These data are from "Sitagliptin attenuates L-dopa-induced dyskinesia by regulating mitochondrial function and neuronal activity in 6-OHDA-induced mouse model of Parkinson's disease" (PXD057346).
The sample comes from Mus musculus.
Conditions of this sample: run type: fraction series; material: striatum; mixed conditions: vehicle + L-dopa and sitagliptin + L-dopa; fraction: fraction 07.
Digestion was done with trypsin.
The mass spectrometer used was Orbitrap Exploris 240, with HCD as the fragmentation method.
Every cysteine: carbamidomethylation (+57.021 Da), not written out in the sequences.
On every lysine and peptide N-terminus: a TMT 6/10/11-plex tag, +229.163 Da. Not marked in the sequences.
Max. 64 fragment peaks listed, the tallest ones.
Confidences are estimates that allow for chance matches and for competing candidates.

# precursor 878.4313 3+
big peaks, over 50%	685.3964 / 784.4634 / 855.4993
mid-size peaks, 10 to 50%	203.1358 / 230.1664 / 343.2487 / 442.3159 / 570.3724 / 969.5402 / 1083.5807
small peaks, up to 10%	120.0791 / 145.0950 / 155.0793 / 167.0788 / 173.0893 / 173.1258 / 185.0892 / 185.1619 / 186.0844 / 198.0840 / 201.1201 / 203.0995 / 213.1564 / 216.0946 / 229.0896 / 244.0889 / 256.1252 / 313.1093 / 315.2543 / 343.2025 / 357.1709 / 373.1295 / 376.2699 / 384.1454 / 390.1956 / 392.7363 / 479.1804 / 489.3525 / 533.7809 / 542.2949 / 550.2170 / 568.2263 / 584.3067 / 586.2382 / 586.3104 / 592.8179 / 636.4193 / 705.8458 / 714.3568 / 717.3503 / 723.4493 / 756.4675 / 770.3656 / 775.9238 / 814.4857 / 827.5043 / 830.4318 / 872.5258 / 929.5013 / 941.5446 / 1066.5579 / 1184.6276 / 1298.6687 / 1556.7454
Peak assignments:
- 203.14: y2
- 343.25: b1
- 442.32: b2
- 570.37: b3
- 685.40: b4
- 784.46: b5
- 855.50: b6
- 969.54: b7
- 1083.58: b8
- 1184.63: b9
- 1298.67: b10
- 1556.75: b12
- 1066.56: b8-NH3
- 315.25: a1
- 756.47: a5
- 827.50: a6
- 941.54: a7
- 145.10: internal TA-CO
- 155.08: internal TA-H2O
- 173.09: internal TA
- 173.13: internal TV-CO
- 185.09: internal TT-H2O
- 185.16: internal VL-CO
- 186.08: internal AN
- 198.08: internal NT-H2O
- 201.12: internal TV
- 203.10: internal TT
- 213.16: internal VL
- 216.09: internal NT
- 229.09: internal NN
- 244.09: internal QD
- 373.13: internal NEE
- 230.17: tag ion
Match: LVQDVANNTNEEAGDGTTTATVLA
Certainty: 0.99
PTMs: only the fixed ones
Chemical formula: C106[13C]4H182N29[15N]O44
Precursor error: -11.8 ppm
Explained intensity: 75%
Bond coverage: 12 of 23
Protein match: 60 kDa heat shock protein, mitochondrial (Hspd1, P63038)
Residues: 97-120
Species: Mus musculus
Measured neutral mass: 2632.272 Da
Order not fixed by the main ion series: A13-V22, L23-A24